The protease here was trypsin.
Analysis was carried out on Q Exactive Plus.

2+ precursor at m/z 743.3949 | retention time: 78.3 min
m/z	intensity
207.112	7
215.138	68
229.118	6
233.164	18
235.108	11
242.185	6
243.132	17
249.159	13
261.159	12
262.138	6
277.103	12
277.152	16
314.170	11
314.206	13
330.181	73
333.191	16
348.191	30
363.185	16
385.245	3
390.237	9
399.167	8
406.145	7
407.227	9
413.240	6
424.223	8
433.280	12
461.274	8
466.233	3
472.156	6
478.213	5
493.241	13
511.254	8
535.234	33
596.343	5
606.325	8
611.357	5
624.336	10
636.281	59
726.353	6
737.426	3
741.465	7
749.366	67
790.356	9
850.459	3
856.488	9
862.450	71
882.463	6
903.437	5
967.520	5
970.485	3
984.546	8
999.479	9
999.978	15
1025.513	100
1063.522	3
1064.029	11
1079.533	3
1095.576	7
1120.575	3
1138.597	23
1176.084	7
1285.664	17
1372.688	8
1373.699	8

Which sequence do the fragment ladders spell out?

The precursor appears at m/z 743.3949 with charge 2+; its neutral mass is 1484.775 Da.

y series, C-terminal end first, starting from the mass of water plus a proton (19.018):
y2 262.138: +243.120 = a gap that may be D + K, or G + W, or R + S (this step gives no order)
y3 363.185: +101.047 = T
y4 478.213: +115.028 = D
y5 535.234: +57.021 = G
y6 636.281: +101.047 = T
y7 749.366: +113.085 = L/I
y8 862.450: +113.084 = L/I
y9 1025.513: +163.063 = Y
y10 1138.597: +113.084 = L/I
y11 1285.664: +147.067 = F
y12 1372.688: +87.024 = S
Gap between the last y ion and the whole peptide (MH+): 113.09 = L/I

b series from the N-terminal end, starting value H+ (1.007):
b(n) 348.191: +347.184 = a gap (residues unknown)
b(n) 461.274: +113.083 = L/I
b(n) 624.336: +163.062 = Y
b(n) 737.426: +113.090 = L/I

Sequence with mass gaps: LSFLYLLTGDT<243.120>. L is written for L/I.

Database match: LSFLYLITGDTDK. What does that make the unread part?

DK weighs 243.122, for the gap of 243.120.
Calculated mass 1484.776 Da; observed 1484.775 Da.

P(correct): 0.99
Peak identities:
* 262.14 = y2
* 363.19 = y3
* 478.21 = y4
* 535.23 = y5
* 636.28 = y6
* 749.37 = y7
* 862.45 = y8
* 1025.51 = y9
* 1138.60 = y10
* 1285.66 = y11
* 1372.69 = y12
* 348.19 = b3
* 461.27 = b4
* 624.34 = b5
* 737.43 = b6
* 1120.58 = y10-18
* 330.18 = b3-18
* 606.33 = b5-18
* 433.28 = a4
* 596.34 = a5
* 207.11 = internal SF-28
* 215.14 = internal IT
* 233.16 = internal FL-28
* 235.11 = internal SF
* 249.16 = internal LY-28
* 261.16 = internal FL
* 277.15 = internal LY
* 385.25 = internal LITG
* 390.24 = internal LYL
* 424.22 = internal FLY
* 511.25 = internal SFLY
* 1373.70 = y12 iso1